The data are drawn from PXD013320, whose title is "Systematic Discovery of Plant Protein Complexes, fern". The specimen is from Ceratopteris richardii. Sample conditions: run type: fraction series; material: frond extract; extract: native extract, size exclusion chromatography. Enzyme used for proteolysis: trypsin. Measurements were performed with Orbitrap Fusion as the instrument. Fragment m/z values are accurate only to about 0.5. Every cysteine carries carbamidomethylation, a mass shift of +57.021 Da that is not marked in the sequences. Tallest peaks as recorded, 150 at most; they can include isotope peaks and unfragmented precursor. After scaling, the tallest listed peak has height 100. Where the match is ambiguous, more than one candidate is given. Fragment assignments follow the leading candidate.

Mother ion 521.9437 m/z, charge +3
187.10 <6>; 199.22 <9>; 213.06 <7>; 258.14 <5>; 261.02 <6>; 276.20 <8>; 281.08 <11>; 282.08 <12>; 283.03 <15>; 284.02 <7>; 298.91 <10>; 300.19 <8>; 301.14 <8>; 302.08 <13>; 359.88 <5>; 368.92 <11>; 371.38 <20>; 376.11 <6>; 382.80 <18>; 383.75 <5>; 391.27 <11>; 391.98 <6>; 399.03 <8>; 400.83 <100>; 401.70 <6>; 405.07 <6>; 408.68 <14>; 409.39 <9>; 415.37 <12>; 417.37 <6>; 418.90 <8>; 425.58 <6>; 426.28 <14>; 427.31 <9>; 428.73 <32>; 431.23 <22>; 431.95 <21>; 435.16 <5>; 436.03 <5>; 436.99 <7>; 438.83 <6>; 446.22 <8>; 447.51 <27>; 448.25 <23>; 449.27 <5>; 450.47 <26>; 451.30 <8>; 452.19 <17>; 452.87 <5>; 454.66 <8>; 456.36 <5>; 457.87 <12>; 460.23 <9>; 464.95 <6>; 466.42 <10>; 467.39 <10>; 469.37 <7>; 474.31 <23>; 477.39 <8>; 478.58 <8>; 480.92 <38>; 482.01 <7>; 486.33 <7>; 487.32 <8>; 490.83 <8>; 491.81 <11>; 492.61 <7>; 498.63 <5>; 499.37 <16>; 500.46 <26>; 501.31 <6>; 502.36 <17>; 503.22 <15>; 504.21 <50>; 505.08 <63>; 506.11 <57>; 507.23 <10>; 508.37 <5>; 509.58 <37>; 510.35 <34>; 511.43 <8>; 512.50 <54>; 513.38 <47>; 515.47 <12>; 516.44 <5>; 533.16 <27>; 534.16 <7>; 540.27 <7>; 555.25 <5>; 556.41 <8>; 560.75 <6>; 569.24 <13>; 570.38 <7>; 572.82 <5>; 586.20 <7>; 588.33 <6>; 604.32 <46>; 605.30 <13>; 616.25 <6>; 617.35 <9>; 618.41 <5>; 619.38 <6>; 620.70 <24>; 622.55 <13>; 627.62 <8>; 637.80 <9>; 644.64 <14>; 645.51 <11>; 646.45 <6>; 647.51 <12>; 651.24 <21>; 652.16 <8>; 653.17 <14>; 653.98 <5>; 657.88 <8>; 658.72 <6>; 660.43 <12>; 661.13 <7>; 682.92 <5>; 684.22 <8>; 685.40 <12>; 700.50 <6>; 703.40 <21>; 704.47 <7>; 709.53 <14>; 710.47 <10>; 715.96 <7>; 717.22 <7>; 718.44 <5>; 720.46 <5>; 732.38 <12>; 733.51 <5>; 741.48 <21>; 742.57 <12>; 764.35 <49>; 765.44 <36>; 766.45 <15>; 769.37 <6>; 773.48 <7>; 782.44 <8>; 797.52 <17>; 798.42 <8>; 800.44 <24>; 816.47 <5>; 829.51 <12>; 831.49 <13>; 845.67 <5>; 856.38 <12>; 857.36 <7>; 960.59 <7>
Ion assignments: 400.83 is y(8)^2+, 764.35 is b(6), 604.32 is y(6), 480.92 is b(8)^2+, 800.44 is y(8), 431.23 is b(7)^2+, 703.40 is y(7), 651.24 is b(5), 382.80 is b(6)^2+, 605.30 is y(6) isotope, 446.22 is y(4), 276.20 is b(2), 652.16 is b(5) isotope, 704.47 is y(7) isotope, 960.59 is b(8)
Putative peptide: FKPYDLPVASNANK [very strong, 99%]
Modifications: none
Chemical formula: C72H110N18O21
Matched intensity: 19%
Measured neutral mass: 1562.809 Da
Residues the ladder does not order: F1-K2, P3-D5, A9-S10, N11-K14